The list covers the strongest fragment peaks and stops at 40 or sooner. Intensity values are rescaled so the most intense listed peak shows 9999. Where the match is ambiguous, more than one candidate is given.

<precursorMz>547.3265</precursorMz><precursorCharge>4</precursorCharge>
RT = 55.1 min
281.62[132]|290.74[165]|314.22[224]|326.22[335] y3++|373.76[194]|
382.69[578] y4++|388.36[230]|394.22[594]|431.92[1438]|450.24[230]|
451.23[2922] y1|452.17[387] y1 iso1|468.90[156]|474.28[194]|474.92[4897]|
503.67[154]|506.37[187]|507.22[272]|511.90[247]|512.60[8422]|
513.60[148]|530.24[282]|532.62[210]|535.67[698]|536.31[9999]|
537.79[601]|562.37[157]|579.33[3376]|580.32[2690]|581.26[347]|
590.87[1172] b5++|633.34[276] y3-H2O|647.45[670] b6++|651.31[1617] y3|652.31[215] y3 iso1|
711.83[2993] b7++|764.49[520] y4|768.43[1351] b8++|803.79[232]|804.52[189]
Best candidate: [TMTpro]-DAQEK[TMTpro]LELAEK[TMTpro] (prob. 99%)
Elemental formula: C78[13C]21H167N17[15N]6O30
Calculated monoisotopic mass: 2185.2776 Da
Error: -0.3 ppm
Explained intensity: 26%
Bonds covered: 5 of 10
Measured neutral mass: 2185.277 Da

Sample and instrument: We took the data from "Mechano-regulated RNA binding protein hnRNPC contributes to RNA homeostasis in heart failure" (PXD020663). Species: Homo sapiens. The study asks how extracellular matrix remodelling in heart failure changes the RNA-binding protein hnRNPC, its localisation to the sarcomeric Z-disk, and alternative splicing. The proteomics part uses hnRNPC immunoprecipitation and TMT-labelled quantitative proteomics. Digestion: trypsin. Acquisition details: instrument Orbitrap Fusion Lumos, fragmentation CID. Fragment masses are of low resolution, good to about 0.5 m/z.